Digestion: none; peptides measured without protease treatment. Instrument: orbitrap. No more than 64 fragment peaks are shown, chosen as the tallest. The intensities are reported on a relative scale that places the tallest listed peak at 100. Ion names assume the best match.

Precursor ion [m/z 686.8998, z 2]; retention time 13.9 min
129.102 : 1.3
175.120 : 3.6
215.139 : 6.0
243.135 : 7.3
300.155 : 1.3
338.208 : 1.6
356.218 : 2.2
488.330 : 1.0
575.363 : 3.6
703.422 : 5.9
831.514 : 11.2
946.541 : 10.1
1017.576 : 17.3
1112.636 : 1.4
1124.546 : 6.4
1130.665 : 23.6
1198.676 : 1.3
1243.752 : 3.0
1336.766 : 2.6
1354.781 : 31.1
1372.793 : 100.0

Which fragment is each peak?
- precursor, 1372.793
- y10, 1130.665
- y9, 1017.576
- y7, 831.514
- y8, 946.541
- b2, 243.135
- a2, 215.139
- y6, 703.422
- y1, 175.120
- y5, 575.363
- y11, 1243.752
- b3, 356.218
- b3-H2O, 338.208
- b11, 1198.676
- int IAD, 300.155
- y4, 488.330

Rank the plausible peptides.
EIIADKQSGKKR (confident)

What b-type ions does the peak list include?
b2, b3 and b11.

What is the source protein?
Heterogeneous nuclear ribonucleoprotein A0 (HNRNPA0, Q13151), residues 128 to 139.